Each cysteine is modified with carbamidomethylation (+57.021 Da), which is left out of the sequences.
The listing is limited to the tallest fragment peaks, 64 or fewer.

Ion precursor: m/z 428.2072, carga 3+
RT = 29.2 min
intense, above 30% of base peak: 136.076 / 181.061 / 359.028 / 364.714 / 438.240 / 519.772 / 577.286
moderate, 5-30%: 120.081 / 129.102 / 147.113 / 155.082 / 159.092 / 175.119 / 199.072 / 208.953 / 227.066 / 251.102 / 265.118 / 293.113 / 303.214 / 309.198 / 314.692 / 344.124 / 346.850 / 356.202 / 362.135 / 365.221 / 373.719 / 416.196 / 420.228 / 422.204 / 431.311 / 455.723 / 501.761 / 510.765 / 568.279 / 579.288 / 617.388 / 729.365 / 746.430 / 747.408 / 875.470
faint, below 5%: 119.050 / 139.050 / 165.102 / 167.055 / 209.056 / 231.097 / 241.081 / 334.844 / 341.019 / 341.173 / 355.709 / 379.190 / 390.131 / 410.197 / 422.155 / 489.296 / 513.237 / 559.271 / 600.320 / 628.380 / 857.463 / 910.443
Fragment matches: y1 = 147.113; y2 = 303.214; y3 = 431.311; y4 = 617.388; y4^2+ = 309.198; y5 = 746.430; y5^2+ = 373.719; y6 = 875.470; y6^2+ = 438.240; y7^2+ = 519.772; y7^3+ = 346.850; y8^2+ = 577.286; y1-H2O = 129.102; y5-H2O^2+ = 364.714; y6-H2O = 857.463; y7-H2O^2+ = 510.765; y8-H2O^2+ = 568.279; b2-H2O = 227.066; b3-H2O = 390.131; p-H2O^3+ = 422.204; int YE-CO = 265.118; int YE = 293.113; int YEE = 422.155; imm Y = 136.076; imm W = 159.092
Ranking:
1) Q(+0.98)DYEEWKRK, very high
Bond coverage: 8 of 8 | From protein: Origin recognition complex subunit 6 (ORC6, Q9Y5N6)

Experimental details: The sample analysed here came from Homo sapiens. Fragmentation = HCD.